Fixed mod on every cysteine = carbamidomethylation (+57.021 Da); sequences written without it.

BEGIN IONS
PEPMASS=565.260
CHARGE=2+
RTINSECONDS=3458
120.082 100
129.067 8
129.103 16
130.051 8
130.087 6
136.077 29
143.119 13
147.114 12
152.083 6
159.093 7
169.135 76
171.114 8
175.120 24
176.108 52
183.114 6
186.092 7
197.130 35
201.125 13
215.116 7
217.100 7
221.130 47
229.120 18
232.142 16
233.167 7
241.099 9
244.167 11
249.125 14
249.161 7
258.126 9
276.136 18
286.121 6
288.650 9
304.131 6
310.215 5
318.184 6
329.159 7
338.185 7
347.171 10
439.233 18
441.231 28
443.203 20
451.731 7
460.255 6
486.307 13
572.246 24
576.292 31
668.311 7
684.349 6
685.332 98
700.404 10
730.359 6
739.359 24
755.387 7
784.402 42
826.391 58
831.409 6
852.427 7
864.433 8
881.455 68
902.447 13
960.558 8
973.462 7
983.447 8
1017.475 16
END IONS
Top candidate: (+42.01)-NFSYHTYR - 80%
Interpreted peaks:
m/z 175.120: y1
m/z 338.185: y2
m/z 439.233: y3
m/z 576.292: y4
m/z 288.650: y4++
m/z 739.359: y5
m/z 826.391: y6
m/z 973.462: y7
m/z 304.131: b2
m/z 286.121: b2-H2O
m/z 129.067: a1
m/z 276.136: a2
m/z 120.082: F immonium
m/z 136.077: Y immonium

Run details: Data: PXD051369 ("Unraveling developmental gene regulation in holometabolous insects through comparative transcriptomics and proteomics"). Sampled organism(s): Bombyx mori. Protein digestion was performed with trypsin. Instrument: Orbitrap Exploris 480; fragmentation: HCD.